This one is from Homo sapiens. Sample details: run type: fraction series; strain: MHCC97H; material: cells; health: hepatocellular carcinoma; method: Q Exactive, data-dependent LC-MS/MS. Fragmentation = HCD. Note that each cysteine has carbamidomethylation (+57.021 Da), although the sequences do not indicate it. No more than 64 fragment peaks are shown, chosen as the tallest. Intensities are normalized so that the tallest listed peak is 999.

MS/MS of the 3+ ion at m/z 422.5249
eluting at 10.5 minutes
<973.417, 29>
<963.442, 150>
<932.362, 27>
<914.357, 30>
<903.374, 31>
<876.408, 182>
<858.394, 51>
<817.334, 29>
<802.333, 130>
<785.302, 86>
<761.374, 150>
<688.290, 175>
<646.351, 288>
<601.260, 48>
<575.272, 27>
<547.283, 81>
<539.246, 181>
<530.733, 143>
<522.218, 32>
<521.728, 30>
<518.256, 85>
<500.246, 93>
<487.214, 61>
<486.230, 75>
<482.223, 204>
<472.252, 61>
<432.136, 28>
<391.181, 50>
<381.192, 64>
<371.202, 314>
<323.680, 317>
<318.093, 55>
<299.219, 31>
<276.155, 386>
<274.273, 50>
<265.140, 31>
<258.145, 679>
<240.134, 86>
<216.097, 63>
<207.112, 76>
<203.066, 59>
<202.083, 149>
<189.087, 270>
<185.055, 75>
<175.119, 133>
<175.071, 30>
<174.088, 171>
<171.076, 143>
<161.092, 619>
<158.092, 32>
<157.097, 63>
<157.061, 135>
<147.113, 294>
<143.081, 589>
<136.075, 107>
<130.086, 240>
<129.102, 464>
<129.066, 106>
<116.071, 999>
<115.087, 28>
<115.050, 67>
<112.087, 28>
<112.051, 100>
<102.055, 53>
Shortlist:
1. STNSDDVRDEK (secure)
Calculated mass: 1264.5531 Da
Explained intensity: 64%
Cleavages seen: 9 of 10
Species: Homo sapiens
Order not fixed by the main ion series: S1-T2
Fragment assignments:
ion	m/z
y2-H2O	258.145
a2	161.092
y1-H2O	129.102
y2	276.155
y5²⁺	323.680
int DVR	371.202
y1	147.113
y5	646.351
b2	189.087
y1-NH3	130.086
y8²⁺	482.223
y7	876.408
y9²⁺	539.246
int NS-CO	174.088
y8	963.442
y6	761.374
int NS	202.083
y9-NH3²⁺	530.733
b2-H2O	171.076
int VRDE	500.246
y4	547.283
int DDVR	486.230
int SD-H2O	185.055
y6²⁺	381.192
int TN	216.097
int SD	203.066
int SDD	318.093
E immonium	102.055
y7-H2O	858.394
y3	391.181
y4-H2O²⁺	265.140
int SD-CO	175.071
int NSDD	432.136
R-NH3 immonium	112.087